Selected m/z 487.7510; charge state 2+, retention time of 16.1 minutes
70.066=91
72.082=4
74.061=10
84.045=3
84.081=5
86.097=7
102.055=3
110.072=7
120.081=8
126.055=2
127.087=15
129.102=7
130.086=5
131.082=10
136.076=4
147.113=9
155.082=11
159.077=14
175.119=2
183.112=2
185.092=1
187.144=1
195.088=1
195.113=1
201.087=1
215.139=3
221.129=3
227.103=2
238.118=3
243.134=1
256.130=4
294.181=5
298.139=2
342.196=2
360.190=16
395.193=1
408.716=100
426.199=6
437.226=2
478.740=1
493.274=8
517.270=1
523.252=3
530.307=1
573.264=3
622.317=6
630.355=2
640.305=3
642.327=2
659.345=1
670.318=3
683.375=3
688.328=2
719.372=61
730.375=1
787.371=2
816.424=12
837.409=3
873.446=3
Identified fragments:
* 147.11 = y1 +K
* 294.18 = y2 +F
* 493.27 = y4 +AQ
* 622.32 = y5 +E
* 719.37 = y6 +P
* 360.19 = y6²⁺
* 816.42 = y7 +P
* 408.72 = y7²⁺
* 873.45 = y8 +G
* 437.23 = y8²⁺
* 159.08 = b2 +TG
* 256.13 = b3 +P
* 129.10 = y1-H2O
* 130.09 = y1-NH3
* 238.12 = b3-H2O
* 74.06 = a1
* 131.08 = a2
* 478.74 = precursor-H2O²⁺
* 127.09 = int(GP-CO)
* 155.08 = int(GP)
* 195.11 = int(PP)
* 201.09 = int(EA)
* 227.10 = int(PE)
* 298.14 = int(PEA)
* 395.19 = int(PPEA)
* 426.20 = int(PEAQ)
* 523.25 = int(PPEAQ)
* 573.26 = int(PEAQF)
* 670.32 = int(PPEAQF)
* 70.07 = immonium P
* 84.05 = immonium E-H2O
* 84.08 = immonium K-NH3
* 102.06 = immonium E
* 120.08 = immonium F
ID: TGPPEAQFK, almost certain, 99%
Formula: C44H67N11O14; Explained intensity: 87%; Neutral mass: 973.487 Da; Order not fixed by the main ion series: A6-Q7

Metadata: Derived from Homo sapiens. The sample: run type: fraction series; strain: Hep3B; material: cells; health: hepatocellular carcinoma; method: Q Exactive, data-dependent LC-MS/MS; fraction: fraction 20. How were the ions fragmented? By HCD.